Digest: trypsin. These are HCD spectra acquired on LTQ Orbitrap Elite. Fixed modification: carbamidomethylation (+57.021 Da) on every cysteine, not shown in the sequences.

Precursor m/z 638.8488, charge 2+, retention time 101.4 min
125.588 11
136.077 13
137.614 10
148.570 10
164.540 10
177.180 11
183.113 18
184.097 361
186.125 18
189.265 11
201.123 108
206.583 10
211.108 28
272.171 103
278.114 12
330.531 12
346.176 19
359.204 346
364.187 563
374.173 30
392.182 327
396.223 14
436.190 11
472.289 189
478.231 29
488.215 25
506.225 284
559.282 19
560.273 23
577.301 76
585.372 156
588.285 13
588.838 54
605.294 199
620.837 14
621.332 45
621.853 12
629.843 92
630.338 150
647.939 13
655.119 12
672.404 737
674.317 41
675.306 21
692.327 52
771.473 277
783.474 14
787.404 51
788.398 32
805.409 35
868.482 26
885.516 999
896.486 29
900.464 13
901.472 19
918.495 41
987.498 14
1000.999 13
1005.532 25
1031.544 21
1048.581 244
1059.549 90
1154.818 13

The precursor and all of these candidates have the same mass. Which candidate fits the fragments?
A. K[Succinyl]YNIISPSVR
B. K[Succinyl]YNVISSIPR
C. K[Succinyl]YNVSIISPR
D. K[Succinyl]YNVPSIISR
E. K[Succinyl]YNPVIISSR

K[Succinyl]YNVSIISPR, listed as C. Matches among the b and y ions: 5 for A, 11 for B, 15 for C, 7 for D and 5 for E.

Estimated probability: 99%
Explained peaks:
m/z 885.516: y8
m/z 672.404: y6
m/z 364.187: a2
m/z 359.204: y3
m/z 392.182: b2
m/z 506.225: b3
m/z 771.473: y7
m/z 1048.581: y9
m/z 605.294: b4
m/z 472.289: y4
m/z 585.372: y5
m/z 630.338: p-NH3++
m/z 201.123: a1
m/z 272.171: y2
m/z 629.843: p-H2O++
m/z 577.301: a4
m/z 692.327: b5
m/z 787.404: b6-H2O
m/z 918.495: b7
m/z 674.317: b5-H2O
m/z 805.409: b6
m/z 374.173: b2-H2O
m/z 478.231: a3
m/z 868.482: y8-NH3
m/z 488.215: b3-H2O
m/z 1005.532: b8
m/z 1031.544: y9-NH3
m/z 901.472: b7-NH3
m/z 136.077: immonium Y
m/z 278.114: YN internal